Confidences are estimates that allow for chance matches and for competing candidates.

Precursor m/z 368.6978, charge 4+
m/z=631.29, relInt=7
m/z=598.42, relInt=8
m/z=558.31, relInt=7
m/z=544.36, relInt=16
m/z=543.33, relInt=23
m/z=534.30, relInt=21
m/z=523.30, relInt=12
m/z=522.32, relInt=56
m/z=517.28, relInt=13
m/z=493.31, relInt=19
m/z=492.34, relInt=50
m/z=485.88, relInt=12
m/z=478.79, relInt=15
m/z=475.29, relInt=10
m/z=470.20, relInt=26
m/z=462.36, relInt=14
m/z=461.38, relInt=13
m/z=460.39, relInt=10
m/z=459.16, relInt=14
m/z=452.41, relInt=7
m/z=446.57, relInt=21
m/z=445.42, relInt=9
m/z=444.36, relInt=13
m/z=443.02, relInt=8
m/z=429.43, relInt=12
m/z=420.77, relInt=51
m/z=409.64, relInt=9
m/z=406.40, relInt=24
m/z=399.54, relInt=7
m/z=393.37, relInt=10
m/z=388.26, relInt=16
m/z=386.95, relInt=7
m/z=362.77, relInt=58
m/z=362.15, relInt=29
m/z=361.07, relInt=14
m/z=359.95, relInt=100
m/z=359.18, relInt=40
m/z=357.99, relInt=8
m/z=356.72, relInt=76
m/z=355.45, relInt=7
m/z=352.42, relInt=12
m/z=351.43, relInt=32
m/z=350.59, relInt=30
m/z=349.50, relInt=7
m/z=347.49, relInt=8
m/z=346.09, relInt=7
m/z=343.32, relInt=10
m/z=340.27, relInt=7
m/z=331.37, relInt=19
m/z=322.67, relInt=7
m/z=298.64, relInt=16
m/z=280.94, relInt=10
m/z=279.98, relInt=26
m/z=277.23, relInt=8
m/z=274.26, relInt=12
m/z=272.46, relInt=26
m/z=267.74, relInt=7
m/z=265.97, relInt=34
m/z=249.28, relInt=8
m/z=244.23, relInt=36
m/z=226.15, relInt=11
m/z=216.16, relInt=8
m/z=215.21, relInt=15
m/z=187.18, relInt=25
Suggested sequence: TRTADSSIPDAPLK (prob. 35%); LFTPVELPDESPK (prob. 15%)
The evidence is split between these peptides.
Measured neutral mass: 1470.762 Da
Interpreted peaks under the best match: y5 = 543.33; y8++ +SIP = 420.77; b3 +TRT = 359.18; b7++ = 359.95; b11++ = 558.31; y3-NH3 = 340.27

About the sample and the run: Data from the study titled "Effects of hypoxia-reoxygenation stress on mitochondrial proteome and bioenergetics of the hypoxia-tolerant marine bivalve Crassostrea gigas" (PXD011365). Biological source: Magallana gigas. The proteins had been digested by trypsin. Fragment tolerance: 0.5 m/z.